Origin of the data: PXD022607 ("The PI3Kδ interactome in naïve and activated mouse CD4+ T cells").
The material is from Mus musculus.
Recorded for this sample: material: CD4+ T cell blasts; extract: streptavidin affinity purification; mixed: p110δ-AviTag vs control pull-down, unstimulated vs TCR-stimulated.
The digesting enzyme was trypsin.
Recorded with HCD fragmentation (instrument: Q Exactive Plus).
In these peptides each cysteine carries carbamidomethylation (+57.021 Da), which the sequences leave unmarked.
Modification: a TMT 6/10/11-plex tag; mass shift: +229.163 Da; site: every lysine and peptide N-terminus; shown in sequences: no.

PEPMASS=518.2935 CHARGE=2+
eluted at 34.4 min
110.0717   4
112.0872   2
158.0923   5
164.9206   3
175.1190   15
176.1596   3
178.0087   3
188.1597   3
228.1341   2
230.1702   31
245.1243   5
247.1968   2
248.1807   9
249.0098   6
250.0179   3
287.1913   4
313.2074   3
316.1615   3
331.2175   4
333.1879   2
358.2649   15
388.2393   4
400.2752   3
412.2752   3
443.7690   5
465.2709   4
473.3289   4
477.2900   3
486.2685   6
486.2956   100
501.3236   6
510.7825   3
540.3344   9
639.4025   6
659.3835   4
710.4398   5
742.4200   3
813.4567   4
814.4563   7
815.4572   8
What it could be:
* M[+15.9949]VQVASR	90%
Formula: C40[13C]4H79N12[15N]O13S | Theoretical neutral mass: 1034.5746 Da | Backbone bonds with an ion: 3 of 6 | Protein: Xanthine dehydrogenase/oxidase (Xdh, Q00519) | Species: Mus musculus | Precursor neutral mass: 1034.572 Da | Order not shown by the fragments: V2-V4, A5-S6
Explained peaks:
175.1190,y1
333.1879,y3
659.3835,y6
158.0923,y1-17
245.1243,y2-17
316.1615,y3-17
412.2752,b2-64
540.3344,b3-64
639.4025,b4-64
710.4398,b5-64
486.2956,precursor-64^2
112.0872,Imm-R-17
230.1702,whole tag